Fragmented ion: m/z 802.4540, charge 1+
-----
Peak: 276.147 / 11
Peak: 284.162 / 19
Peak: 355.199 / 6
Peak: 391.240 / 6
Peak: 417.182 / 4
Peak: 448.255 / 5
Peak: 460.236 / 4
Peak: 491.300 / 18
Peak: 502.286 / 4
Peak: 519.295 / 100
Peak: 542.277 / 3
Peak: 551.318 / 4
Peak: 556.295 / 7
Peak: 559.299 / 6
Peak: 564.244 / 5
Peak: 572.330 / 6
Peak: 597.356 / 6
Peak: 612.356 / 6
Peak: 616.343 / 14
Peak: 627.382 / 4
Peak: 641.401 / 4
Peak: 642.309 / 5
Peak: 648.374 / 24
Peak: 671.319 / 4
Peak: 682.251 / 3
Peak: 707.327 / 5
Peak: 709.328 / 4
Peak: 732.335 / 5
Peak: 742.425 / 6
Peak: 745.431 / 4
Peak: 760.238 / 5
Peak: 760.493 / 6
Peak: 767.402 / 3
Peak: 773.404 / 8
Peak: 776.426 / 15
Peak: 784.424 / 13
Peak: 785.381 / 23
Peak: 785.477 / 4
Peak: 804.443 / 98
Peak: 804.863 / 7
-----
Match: GPPPVAPPA - 0.99
Precursor mass error: +10.3 ppm
Matched intensity: 44%
Backbone bonds with an ion: 6 of 8
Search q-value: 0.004
Precursor neutral mass: 801.447 Da
What each peak is:
-----
Peak: 276.147 / 11 none
Peak: 284.162 / 19 y3
Peak: 355.199 / 6 y4
Peak: 391.240 / 6 internal PPPV
Peak: 417.182 / 4 none
Peak: 448.255 / 5 b5
Peak: 460.236 / 4 none
Peak: 491.300 / 18 a6
Peak: 502.286 / 4 none
Peak: 519.295 / 100 b6
Peak: 542.277 / 3 none
Peak: 551.318 / 4 y6
Peak: 556.295 / 7 none
Peak: 559.299 / 6 none
Peak: 564.244 / 5 none
Peak: 572.330 / 6 none
Peak: 597.356 / 6 none
Peak: 612.356 / 6 none
Peak: 616.343 / 14 b7
Peak: 627.382 / 4 none
Peak: 641.401 / 4 none
Peak: 642.309 / 5 none
Peak: 648.374 / 24 y7
Peak: 671.319 / 4 none
Peak: 682.251 / 3 none
Peak: 707.327 / 5 none
Peak: 709.328 / 4 none
Peak: 732.335 / 5 none
Peak: 742.425 / 6 none
Peak: 745.431 / 4 y8
Peak: 760.238 / 5 none
Peak: 760.493 / 6 none
Peak: 767.402 / 3 none
Peak: 773.404 / 8 none
Peak: 776.426 / 15 none
Peak: 784.424 / 13 precursor-H2O
Peak: 785.381 / 23 none
Peak: 785.477 / 4 none
Peak: 804.443 / 98 none
Peak: 804.863 / 7 none
-----

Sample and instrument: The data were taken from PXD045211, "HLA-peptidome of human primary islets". Organism: Homo sapiens. Sample details: material: pancreatic islets; clinical group: non-diabetic donor; treatment: none (untreated); extract: HLA class I-bound peptides (W6/32 immunoprecipitation). No protease step here; the peptides were measured undigested. The peptides were measured on timsTOF SCP.